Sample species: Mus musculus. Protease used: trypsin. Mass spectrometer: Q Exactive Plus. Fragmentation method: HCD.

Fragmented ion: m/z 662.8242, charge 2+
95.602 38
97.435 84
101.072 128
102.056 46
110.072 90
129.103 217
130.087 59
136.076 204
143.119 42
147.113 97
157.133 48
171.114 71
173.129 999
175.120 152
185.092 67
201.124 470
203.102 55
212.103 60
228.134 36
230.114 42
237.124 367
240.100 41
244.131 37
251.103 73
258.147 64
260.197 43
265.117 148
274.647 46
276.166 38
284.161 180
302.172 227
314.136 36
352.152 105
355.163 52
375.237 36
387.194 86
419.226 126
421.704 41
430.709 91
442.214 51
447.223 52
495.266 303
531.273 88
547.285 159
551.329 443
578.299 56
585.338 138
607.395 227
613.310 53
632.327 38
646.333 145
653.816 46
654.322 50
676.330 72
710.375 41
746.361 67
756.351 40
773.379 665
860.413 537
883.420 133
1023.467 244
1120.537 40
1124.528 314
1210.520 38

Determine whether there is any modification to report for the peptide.
None to report.

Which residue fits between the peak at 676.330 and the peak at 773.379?
The residue mass of proline (P) is 97.053, which matches the gap of 97.049.

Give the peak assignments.
y1 +K = 147.11 | y4 +GSQ = 419.23 | y5 +Q = 547.29 | y6 +E = 676.33 | y7 +P = 773.38 | y7++ = 387.19 | y8 +S = 860.41 | y8++ = 430.71 | y9 +Y = 1023.47 | y10 +T = 1124.53 | b2 +SI = 201.12 | b3 +T = 302.17 | y1-H2O = 129.10 | y1-NH3 = 130.09 | y2-NH3 = 258.15 | y7-NH3 = 756.35 | y8-H2O++ = 421.70 | b3-H2O = 284.16 | b4-H2O = 447.22 | a2 = 173.13 | p-H2O++ = 653.82 | int. SP = 185.09 | int. TY-CO = 237.12 | int. YS = 251.10 | int. TY = 265.12 | int. SPE = 314.14 | int. TYS = 352.15 | int. PEQ = 355.16 | imm. Q = 101.07 | imm. E = 102.06 | imm. Y = 136.08 | p-H2O++ isotope = 654.32

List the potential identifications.
1. SITYSPEQGSQK (prob. 99%)